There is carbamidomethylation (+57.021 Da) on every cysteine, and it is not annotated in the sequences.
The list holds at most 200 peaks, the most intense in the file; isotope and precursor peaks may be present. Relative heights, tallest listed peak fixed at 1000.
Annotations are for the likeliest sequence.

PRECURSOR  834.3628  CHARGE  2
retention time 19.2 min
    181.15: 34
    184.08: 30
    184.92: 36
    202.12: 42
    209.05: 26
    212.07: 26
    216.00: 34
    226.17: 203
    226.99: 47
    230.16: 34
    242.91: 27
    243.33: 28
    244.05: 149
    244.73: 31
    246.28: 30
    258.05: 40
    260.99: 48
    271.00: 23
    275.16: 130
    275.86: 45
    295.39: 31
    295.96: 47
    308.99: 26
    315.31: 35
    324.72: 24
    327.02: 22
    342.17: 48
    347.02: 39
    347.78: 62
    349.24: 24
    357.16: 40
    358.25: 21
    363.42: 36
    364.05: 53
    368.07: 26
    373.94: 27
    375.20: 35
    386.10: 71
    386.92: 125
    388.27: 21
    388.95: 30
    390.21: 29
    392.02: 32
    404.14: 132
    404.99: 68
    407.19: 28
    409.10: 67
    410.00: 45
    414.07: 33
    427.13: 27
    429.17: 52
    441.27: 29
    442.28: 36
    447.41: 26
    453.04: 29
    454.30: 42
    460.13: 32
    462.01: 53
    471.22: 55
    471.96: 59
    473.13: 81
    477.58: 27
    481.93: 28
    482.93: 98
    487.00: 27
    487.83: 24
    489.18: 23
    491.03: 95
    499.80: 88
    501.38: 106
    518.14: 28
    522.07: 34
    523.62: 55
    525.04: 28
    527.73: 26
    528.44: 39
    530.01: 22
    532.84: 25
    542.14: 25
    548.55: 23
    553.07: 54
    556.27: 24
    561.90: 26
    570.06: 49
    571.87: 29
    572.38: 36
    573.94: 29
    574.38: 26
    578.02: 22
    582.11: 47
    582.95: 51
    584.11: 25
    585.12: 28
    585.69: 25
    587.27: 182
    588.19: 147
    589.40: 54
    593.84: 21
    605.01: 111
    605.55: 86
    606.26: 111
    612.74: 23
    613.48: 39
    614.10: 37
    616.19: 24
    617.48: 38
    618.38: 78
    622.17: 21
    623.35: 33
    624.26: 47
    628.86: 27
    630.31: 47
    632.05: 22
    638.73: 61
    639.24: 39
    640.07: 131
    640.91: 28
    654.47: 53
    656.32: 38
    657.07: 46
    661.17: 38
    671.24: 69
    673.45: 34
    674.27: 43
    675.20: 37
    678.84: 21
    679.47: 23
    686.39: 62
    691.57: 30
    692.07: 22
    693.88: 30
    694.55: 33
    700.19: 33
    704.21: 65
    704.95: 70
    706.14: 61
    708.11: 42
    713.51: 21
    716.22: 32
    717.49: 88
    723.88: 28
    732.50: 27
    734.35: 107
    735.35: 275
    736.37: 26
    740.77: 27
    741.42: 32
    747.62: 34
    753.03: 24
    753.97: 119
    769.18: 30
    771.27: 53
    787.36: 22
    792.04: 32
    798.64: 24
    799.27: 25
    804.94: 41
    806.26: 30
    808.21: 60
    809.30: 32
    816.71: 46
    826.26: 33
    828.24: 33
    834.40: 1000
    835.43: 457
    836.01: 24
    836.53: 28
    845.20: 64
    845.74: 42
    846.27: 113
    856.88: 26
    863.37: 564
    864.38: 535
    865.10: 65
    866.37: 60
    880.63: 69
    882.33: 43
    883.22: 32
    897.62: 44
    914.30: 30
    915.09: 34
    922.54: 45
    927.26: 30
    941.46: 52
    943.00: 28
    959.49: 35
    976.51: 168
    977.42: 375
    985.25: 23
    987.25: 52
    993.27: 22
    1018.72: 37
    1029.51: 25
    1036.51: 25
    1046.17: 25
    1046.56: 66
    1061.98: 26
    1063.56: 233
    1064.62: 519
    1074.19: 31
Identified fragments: 734.35 = y7, 863.37 = y8, 976.51 = y9, 1063.56 = y10, 244.05 = b2, 518.14 = b4, 605.01 = b5, 226.17 = b2-H2O, 386.10 = b3-H2O, 386.92 = b3-NH3, 404.14 = y4 or b3, 587.27 = b5-H2O or y6-H2O
Interpretation: ENCNSSIEENSGTVK, probability 0.98
Mods: only the fixed ones
Elemental formula: C64H106N20O30S
Calculated mass: 1666.7104 Da
Backbone bonds with an ion: 6 of 14
Species: Mus musculus
Observed mass: 1666.711 Da
Order not fixed by the main ion series: E1-N2, C3-N4, E9-K15

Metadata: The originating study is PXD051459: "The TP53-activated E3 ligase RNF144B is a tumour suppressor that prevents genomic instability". In terms of species, the sample is from Mus musculus. The study asks which proteins the TP53 target E3 ubiquitin ligase RNF144B controls during suppression of transformation. Oncogene-expressing (E1A and HRas G12V) mouse embryonic fibroblasts carrying a control shRNA against Renilla luciferase or an shRNA against Rnf144b were compared by label-free steady-state proteomics in three biological replicates each. Recorded for this sample: material: oncogene-expressing (E1A, HRas G12V) mouse embryonic fibroblasts; genotype: Rnf144b knockdown (shRNA); medium: DMEM with 10% FBS. The peptides come from proteins digested with trypsin. Instrument used: Orbitrap Eclipse. Fragmentation used: HCD. Fragments were measured at unit resolution, so match them within 0.5 m/z.